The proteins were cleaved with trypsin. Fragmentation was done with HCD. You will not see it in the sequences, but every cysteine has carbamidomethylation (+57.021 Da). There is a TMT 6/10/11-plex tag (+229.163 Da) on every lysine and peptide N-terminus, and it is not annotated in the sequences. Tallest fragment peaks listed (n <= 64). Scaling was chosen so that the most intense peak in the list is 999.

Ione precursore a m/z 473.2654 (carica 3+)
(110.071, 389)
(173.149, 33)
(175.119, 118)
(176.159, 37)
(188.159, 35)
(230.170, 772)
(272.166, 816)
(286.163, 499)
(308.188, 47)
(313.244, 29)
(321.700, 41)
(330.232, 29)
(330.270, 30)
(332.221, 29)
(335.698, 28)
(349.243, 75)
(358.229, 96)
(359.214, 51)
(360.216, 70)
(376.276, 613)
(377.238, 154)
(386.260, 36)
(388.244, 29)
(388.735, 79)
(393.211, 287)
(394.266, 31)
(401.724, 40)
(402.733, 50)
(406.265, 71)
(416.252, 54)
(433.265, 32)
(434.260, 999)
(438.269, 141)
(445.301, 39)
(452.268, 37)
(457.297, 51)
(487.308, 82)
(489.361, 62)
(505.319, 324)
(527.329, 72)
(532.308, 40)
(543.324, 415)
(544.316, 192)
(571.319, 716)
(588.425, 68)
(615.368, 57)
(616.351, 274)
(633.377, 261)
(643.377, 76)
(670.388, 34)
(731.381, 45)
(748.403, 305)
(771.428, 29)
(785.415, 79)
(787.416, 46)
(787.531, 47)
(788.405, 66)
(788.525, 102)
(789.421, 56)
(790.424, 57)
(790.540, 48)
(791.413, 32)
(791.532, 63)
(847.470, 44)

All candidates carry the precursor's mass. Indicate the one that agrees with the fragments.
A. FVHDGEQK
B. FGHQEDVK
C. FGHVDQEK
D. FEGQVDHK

Chosen: C (FGHVDQEK). Series b and y, matched ions: 5 for A, 7 for B, 13 for C and 3 for D.

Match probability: 99%
Ions assigned: 434.26 (b2); 230.17 (tag ion); 571.32 (b3); 376.28 (y1); 286.16 (b3(2+)); 543.32 (a3); 110.07 (imm(H)); 505.32 (y2); 748.40 (y4); 393.21 (b5(2+)); 616.35 (y3-NH3); 633.38 (y3); 377.24 (b1); 487.31 (y2-H2O); 785.42 (b5); 349.24 (a1); 406.27 (a2); 615.37 (y3-H2O); 416.25 (b2-H2O); 308.19 (y3-H2O(2+)); 731.38 (y4-NH3); 847.47 (y5); 670.39 (b4); 335.70 (b4(2+))